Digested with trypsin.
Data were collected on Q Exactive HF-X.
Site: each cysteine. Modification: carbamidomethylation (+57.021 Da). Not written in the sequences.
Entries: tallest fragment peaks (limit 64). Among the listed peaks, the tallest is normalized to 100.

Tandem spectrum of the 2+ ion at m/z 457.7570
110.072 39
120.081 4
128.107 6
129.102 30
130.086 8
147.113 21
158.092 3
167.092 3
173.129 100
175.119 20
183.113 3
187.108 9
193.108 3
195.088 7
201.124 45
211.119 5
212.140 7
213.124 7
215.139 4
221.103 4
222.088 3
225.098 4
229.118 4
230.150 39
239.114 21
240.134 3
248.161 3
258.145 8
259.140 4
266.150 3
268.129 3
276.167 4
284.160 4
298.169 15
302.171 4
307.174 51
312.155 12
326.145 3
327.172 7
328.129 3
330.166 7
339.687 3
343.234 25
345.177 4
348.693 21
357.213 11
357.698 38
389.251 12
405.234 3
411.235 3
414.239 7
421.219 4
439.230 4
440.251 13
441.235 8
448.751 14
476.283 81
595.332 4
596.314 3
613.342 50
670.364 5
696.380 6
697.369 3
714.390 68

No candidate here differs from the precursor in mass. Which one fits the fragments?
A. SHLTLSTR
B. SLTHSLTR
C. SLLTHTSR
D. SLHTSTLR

Answer: B

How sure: 0.99
What each peak is: {"H immonium": 110.072, "y1-NH3": 158.092, "a2": 173.129, "y1": 175.119, "b2-H2O": 183.113, "b2": 201.124, "internal TH-CO": 211.119, "internal LT": 215.139, "internal TH-H2O": 221.103, "internal HS": 225.098, "internal TH": 239.114, "y2-NH3": 259.140, "y2": 276.167, "b3-H2O": 284.160, "y5-H2O^2": 298.169, "b3": 302.171, "y5^2": 307.174, "internal THS": 326.145, "y6-H2O^2": 348.693, "y6^2": 357.698, "y3": 389.251, "y7-H2O^2": 405.234, "a4": 411.235, "y7^2": 414.239, "b4-H2O": 421.219, "b4": 439.230, "precursor-H2O^2": 448.751, "y4": 476.283, "y5-H2O": 595.332, "y5-NH3": 596.314, "y5": 613.342, "y6-H2O": 696.380, "y6-NH3": 697.369, "y6": 714.390}